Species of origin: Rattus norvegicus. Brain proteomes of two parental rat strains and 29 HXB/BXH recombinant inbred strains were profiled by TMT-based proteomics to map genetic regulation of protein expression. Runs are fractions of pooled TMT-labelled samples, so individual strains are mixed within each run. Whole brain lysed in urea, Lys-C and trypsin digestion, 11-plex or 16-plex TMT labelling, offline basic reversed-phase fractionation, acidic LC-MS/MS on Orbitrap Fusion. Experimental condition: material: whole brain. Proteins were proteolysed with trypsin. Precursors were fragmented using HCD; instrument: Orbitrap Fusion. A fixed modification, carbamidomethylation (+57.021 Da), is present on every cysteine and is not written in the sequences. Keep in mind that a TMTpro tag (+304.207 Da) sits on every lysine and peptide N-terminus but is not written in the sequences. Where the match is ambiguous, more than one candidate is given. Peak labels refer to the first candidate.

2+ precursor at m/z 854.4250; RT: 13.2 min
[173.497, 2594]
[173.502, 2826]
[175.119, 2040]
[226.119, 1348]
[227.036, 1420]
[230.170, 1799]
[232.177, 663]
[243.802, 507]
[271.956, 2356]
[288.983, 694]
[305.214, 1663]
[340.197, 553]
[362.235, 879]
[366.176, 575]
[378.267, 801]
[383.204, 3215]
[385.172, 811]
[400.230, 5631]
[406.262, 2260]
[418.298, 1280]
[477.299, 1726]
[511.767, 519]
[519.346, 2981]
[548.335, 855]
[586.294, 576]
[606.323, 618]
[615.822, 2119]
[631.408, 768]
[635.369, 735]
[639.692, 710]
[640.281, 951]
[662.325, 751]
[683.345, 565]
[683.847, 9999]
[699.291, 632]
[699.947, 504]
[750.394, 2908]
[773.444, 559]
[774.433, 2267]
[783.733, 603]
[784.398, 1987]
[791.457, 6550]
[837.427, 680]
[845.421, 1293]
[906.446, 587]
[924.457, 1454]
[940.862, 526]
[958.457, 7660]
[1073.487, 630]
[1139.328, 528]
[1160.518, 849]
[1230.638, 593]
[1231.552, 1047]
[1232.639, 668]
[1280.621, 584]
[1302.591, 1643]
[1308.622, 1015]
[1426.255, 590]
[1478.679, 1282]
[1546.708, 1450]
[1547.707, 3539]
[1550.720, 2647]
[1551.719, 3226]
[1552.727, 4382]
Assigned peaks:
* 175.119 = y1 +R
* 400.230 = y3 +PQ
* 586.294 = y5 +GE
* 784.398 = y7 +PT
* 958.457 = y9 +SS
* 1073.487 = y10 +D
* 1160.518 = y11 +S
* 1231.552 = y12 +A
* 1302.591 = y13 +A
* 406.262 = b1 +T
* 477.299 = b2 +A
* 548.335 = b3 +A
* 635.369 = b4 +S
* 750.394 = b5 +D
* 837.427 = b6 +S
* 924.457 = b7 +S
* 1308.622 = b11
* 383.204 = y3-NH3
* 906.446 = b7-H2O
* 378.267 = a1
* 1280.621 = a11
* 845.421 = parent-H2O^2+
* 385.172 = PTGE internal
* 305.214 = tag ion
Best match: TAASDSSPTGEPQR
Estimated confidence: very strong, 99%
Other possibilities: nothing close
Modifications: only the fixed ones
Precursor error: -2.4 ppm
Organism: Rattus norvegicus
Precursor neutral mass: 1706.835 Da
Residues the ladder does not order: P8-T9, G10-E11, P12-Q13